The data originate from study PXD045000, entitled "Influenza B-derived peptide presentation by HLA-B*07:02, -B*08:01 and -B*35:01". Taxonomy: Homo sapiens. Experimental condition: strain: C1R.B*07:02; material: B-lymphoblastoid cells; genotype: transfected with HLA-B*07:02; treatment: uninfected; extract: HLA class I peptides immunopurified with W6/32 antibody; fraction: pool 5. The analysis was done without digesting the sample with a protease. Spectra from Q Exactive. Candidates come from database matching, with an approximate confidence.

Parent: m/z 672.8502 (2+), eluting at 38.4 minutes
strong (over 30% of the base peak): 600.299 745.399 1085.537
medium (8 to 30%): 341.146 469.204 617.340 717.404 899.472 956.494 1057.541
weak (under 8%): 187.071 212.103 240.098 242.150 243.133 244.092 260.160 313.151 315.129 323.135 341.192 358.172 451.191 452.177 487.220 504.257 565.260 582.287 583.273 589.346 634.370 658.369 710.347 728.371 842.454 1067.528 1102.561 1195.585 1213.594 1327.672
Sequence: SPRYLQPGGEQL (prob. 0.99)
Mods: none
Molecular formula: C59H93N17O19
Calculated monoisotopic mass: 1343.6834 Da
Backbone bonds with an ion: 9 of 11
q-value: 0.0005
From protein: Spermatogenesis-associated protein 13 (SPATA13, Q96N96)
Location: 127-138
Species: Homo sapiens
Precursor neutral mass: 1343.686 Da
Peaks accounted for: 745.399 [b6], 600.299 [y6], 1085.537 [b10], 956.494 [b9], 717.404 [a6], 617.340 [b5], 469.204 [internal PGGEQ], 899.472 [b8], 1057.541 [a10], 341.146 [internal PGGE], 1213.594 [b11], 242.150 [y2-H2O], 583.273 [y6-NH3], 243.133 [y2-NH3], 260.160 [y2], 589.346 [a5], 1195.585 [b11-H2O], 582.287 [y6-H2O], 710.347 [y7-H2O], 315.129 [internal GEQ], 341.192 [b3], 187.071 [internal GE], 1067.528 [b10-H2O], 244.092 [internal GGE], 504.257 [b4], 658.369 [internal PRYLQ], 212.103 [internal PGG], 842.454 [b7]